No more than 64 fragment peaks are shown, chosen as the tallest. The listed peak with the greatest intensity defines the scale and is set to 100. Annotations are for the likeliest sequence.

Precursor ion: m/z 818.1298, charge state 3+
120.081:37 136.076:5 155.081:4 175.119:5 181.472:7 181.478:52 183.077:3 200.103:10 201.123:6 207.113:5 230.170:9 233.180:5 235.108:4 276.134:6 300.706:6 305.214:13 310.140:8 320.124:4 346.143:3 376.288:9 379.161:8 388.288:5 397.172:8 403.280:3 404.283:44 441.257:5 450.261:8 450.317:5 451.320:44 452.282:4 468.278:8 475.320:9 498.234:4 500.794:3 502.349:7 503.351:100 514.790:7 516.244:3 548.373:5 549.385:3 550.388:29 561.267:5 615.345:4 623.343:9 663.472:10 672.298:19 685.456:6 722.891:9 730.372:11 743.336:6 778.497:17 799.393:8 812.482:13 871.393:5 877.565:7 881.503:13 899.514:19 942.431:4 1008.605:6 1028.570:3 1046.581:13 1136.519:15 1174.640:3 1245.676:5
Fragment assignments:
- 451.320: y1 +K[TMTpro]
- 550.388: y2 +V
- 663.472: y3 +I
- 778.497: y4 +D
- 877.565: y5 +V
- 1008.605: y6 +M
- 404.283: b1 +[TMTpro]-V
- 503.351: b2 +V
- 812.482: b5 +PPD
- 899.514: b6 +S
- 1046.581: b7 +F
- 1174.640: b8 +Q
- 1245.676: b9 +A
- 881.503: b6-H2O
- 1028.570: b7-H2O
- 376.288: a1
- 200.103: internal-QA
- 207.113: internal-SF-CO
- 235.108: internal-SF
- 276.134: internal-FQ
- 310.140: internal-PPD
- 346.143: internal-MVD
- 397.172: internal-PPDS
- 672.298: internal-PPDSFQ
- 120.081: immonium F
- 305.214: cleaved tag
Hits:
#1 [TMTpro]-VVPPDSFQAQAMVDIVK[TMTpro] 0.99
Formula: C99[13C]14H184N22[15N]4O31S
Error: -0.7 ppm
Explained intensity: 62%
Bonds covered: 13 of 16
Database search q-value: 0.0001
Measured neutral mass: 2451.368 Da
Order not fixed by the main ion series: P3-D5, Q10-A11

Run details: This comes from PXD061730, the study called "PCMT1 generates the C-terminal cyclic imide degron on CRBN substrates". Species in the dataset: Homo sapiens and Mus musculus. Experimental condition: run type: fraction series; material: hippocampus; tmt channels: wild type and Crbn knockout mice (4 each); fraction: 14. Protein cleavage by trypsin. The instrument in this experiment was Orbitrap Eclipse; ions were fragmented by HCD.